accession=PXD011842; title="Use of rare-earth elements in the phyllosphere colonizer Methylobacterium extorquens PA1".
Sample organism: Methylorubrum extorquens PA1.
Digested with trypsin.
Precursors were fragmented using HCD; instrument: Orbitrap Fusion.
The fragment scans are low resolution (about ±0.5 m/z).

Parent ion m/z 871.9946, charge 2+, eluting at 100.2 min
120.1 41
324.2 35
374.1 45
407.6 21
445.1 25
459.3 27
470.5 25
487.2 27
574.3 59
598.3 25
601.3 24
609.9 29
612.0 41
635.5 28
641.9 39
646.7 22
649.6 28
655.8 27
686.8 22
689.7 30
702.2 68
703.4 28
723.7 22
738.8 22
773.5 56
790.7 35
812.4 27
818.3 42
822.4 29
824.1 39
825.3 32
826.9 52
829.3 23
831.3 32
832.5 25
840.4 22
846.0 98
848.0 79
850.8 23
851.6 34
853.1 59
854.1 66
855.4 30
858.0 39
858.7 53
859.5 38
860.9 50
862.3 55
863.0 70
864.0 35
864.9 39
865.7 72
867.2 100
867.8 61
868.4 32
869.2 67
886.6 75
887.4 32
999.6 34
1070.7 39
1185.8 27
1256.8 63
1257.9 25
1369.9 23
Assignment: YPLLADAILAGASAQLR (very strong, 99%)
Chemical formula: C79H131N21O23
Calculated monoisotopic mass: 1741.9727 Da
Mass error: +1.1 ppm
Explained intensity: 28%
Residues the ladder does not order: P2-L3, G11-A12, S13-R17
Peaks accounted for: y9+ 886.6 | precursor-H2O++ 863.0 | y7+ 702.2 | y13+ 1256.8 | y5+ 574.3 | y8+ 773.5 | b3+ 374.1 | y11+ 1070.7 | y16++ 790.7 | y10+ 999.6 | y9+ 13C 887.4 | y7+ 13C 703.4 | y4+ or b4+ 487.2 | a4+ 459.3 | y12+ 1185.8 | y13+ 13C 1257.9 | y14+ 1369.9